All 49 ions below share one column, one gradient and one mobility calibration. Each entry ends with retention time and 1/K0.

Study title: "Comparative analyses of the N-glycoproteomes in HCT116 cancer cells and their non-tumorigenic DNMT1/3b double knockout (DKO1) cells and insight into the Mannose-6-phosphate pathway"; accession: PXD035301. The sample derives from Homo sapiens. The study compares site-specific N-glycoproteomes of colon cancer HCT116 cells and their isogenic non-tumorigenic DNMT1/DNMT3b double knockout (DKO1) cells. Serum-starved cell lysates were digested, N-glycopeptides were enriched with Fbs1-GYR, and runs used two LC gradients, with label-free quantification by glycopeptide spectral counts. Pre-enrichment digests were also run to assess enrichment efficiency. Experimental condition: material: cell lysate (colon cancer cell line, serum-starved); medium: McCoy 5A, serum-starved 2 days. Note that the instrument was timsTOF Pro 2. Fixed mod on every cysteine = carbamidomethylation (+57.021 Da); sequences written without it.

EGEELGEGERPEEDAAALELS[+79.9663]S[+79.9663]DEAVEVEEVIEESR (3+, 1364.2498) RT 95.9 min; 1/K0 = 1.125
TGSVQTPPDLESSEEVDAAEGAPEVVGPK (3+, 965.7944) RT 62.4 min; 1/K0 = 1.105
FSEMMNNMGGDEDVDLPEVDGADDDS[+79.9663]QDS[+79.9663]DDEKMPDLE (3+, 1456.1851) RT 94.8 min; 1/K0 = 1.166
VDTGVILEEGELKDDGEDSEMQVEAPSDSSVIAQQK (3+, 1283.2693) RT 69.9 min; 1/K0 = 1.137
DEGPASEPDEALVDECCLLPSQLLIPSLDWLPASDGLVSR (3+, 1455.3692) RT 103.1 min; 1/K0 = 1.214
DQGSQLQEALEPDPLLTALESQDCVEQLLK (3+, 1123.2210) RT 100.2 min; 1/K0 = 1.080
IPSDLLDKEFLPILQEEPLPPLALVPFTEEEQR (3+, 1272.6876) RT 101.3 min; 1/K0 = 1.152
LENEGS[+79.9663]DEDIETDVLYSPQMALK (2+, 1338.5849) RT 83.8 min; 1/K0 = 1.290
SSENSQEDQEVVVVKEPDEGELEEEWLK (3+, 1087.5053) RT 71.9 min; 1/K0 = 1.052
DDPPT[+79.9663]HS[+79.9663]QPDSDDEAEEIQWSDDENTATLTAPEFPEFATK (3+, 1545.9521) RT 93.5 min; 1/K0 = 1.211
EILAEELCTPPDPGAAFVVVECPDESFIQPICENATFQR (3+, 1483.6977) RT 97.4 min; 1/K0 = 1.230
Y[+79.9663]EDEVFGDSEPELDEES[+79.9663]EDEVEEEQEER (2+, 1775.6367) RT 74.5 min; 1/K0 = 1.402
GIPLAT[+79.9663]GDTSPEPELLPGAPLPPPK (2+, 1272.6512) RT 88.2 min; 1/K0 = 1.282
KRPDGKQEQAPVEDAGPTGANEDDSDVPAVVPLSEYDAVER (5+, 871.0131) RT 60.6 min; 1/K0 = 0.848
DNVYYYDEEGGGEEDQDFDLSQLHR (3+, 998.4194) RT 64.5 min; 1/K0 = 0.981
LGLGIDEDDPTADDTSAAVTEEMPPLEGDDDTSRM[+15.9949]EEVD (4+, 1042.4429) RT 83.0 min; 1/K0 = 1.111
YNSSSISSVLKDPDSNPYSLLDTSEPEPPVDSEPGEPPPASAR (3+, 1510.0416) RT 79.5 min; 1/K0 = 1.231
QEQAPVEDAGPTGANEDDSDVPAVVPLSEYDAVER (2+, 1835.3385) RT 75.7 min; 1/K0 = 1.460
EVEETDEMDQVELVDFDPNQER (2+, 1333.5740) RT 74.1 min; 1/K0 = 1.289
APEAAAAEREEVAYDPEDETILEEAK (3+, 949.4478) RT 58.7 min; 1/K0 = 0.976
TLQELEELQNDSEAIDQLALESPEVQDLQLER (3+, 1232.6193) RT 97.2 min; 1/K0 = 1.123
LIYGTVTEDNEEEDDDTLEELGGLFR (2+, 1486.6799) RT 95.4 min; 1/K0 = 1.397
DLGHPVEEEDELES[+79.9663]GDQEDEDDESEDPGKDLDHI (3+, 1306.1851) RT 63.5 min; 1/K0 = 1.126
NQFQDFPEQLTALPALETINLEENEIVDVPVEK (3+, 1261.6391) RT 99.7 min; 1/K0 = 1.158
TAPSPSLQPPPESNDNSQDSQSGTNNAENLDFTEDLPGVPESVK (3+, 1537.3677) RT 78.7 min; 1/K0 = 1.220
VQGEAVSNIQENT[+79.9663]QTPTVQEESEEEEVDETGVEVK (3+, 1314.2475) RT 61.9 min; 1/K0 = 1.174
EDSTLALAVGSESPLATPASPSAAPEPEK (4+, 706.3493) RT 81.2 min; 1/K0 = 0.912
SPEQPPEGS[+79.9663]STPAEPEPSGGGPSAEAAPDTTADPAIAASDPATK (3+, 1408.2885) RT 57.4 min; 1/K0 = 1.154
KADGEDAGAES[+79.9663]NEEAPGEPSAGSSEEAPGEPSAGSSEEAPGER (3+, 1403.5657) RT 37.3 min; 1/K0 = 1.112
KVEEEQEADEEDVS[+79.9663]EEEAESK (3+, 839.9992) RT 26.6 min; 1/K0 = 0.895
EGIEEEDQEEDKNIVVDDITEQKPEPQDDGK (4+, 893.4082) RT 52.0 min; 1/K0 = 0.884
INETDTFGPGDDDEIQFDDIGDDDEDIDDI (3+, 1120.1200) RT 94.7 min; 1/K0 = 1.023
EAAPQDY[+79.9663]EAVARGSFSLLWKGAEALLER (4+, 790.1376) RT 65.3 min; 1/K0 = 0.875
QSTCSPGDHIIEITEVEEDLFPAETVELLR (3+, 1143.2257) RT 97.5 min; 1/K0 = 1.074
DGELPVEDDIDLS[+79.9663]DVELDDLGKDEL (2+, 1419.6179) RT 98.4 min; 1/K0 = 1.330
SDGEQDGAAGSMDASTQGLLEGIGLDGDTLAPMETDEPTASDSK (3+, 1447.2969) RT 94.1 min; 1/K0 = 1.188
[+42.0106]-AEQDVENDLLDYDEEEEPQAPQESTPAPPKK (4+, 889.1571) RT 70.9 min; 1/K0 = 0.959
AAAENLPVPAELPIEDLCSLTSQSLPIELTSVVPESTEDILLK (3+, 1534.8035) RT 103.2 min; 1/K0 = 1.288
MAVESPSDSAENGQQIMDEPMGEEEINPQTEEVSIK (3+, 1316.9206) RT 71.6 min; 1/K0 = 1.126
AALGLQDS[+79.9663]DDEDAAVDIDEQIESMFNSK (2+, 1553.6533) RT 99.6 min; 1/K0 = 1.440
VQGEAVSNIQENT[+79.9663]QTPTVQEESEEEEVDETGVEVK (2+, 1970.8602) RT 61.7 min; 1/K0 = 1.524
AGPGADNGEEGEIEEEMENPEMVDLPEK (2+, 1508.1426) RT 73.4 min; 1/K0 = 1.371
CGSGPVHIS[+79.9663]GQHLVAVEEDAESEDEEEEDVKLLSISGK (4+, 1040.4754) RT 69.2 min; 1/K0 = 1.062
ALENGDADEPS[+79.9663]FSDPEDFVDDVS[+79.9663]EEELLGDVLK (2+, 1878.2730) RT 101.6 min; 1/K0 = 1.520
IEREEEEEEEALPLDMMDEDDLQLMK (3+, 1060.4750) RT 86.0 min; 1/K0 = 1.043
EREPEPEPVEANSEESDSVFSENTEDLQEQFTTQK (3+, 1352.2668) RT 66.9 min; 1/K0 = 1.169
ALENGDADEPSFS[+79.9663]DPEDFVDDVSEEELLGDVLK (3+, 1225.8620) RT 100.8 min; 1/K0 = 1.128
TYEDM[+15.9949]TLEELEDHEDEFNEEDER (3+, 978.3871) RT 65.3 min; 1/K0 = 0.977
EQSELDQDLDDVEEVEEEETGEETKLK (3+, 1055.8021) RT 77.4 min; 1/K0 = 1.157